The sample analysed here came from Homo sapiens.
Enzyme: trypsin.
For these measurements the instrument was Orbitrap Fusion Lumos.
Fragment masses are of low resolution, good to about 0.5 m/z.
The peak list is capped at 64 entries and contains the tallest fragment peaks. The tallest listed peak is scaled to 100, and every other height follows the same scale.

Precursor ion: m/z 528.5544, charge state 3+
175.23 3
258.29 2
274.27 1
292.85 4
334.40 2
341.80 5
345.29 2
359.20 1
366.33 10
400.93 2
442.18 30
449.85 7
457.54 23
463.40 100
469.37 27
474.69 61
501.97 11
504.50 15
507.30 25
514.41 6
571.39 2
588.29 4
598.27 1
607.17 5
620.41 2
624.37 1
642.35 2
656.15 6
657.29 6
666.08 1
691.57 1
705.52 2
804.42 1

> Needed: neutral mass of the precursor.
From (m/z − 1.00728) × 3 we get 1582.641 Da.

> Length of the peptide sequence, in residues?
Number of residues: 10.

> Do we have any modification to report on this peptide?
Yes; a TMT 6/10/11-plex tag on the N-terminus, phosphorylation on S3, oxidation on M4 and phosphorylation on S5.

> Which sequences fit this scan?
[TMT6plex]-ERS[Phospho]M[Oxidation]S[Phospho]ENAVR (99%)

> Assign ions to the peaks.
175.23 = y1; 292.85 = b3-H3PO4²⁺; 341.80 = b3²⁺; 366.33 = b4-H3PO4²⁺; 449.85 = b5-H3PO4²⁺; 514.41 = b6-H3PO4²⁺; 588.29 = y5; 607.17 = b8-H3PO4²⁺; 620.41 = b7²⁺; 657.29 = y6-H3PO4; 705.52 = b9²⁺; 804.42 = y7-H3PO4